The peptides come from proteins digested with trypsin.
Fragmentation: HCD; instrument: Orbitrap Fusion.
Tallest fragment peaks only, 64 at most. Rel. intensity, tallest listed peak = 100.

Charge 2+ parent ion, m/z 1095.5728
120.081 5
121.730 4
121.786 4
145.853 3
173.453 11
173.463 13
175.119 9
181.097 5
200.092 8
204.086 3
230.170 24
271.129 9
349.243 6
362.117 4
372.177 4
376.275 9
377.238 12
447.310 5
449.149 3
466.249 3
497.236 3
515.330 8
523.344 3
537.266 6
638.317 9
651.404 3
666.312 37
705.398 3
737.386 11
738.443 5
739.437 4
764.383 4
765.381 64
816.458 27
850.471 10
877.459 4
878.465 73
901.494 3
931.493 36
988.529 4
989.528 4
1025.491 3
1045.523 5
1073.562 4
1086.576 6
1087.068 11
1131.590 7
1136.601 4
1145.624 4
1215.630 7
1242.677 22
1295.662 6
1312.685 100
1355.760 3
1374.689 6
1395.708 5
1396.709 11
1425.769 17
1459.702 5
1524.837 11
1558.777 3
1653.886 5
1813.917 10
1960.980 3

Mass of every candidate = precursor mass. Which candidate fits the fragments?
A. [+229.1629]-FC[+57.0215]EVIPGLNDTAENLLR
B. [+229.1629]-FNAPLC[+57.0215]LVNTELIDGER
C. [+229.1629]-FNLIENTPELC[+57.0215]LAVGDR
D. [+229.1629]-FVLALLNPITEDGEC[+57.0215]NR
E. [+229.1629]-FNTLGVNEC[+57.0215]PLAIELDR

[+229.1629]-FC[+57.0215]EVIPGLNDTAENLLR (A). The number of matched b and y ions is 19 for A, 3 for B, 3 for C, 3 for D and 4 for E.

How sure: 99%
Ion assignments: 175.119 = y1, 515.330 = y4, 816.458 = y7, 931.493 = y8, 466.249 = y8 2+, 1045.523 = y9, 1215.630 = y11, 1312.685 = y12, 1425.769 = y13, 1524.837 = y14, 1653.886 = y15, 1813.917 = y16, 377.238 = b1, 537.266 = b2, 666.312 = b3, 765.381 = b4, 878.465 = b5, 1145.624 = b8, 1374.689 = b10, 1295.662 = y12-NH3, 349.243 = a1, 638.317 = a3, 737.386 = a4, 850.471 = a5, 1086.576 = prec-H2O 2+, 1087.068 = prec-NH3 2+, 497.236 = internal PGLND, 120.081 = imm F, 230.170 = cleaved tag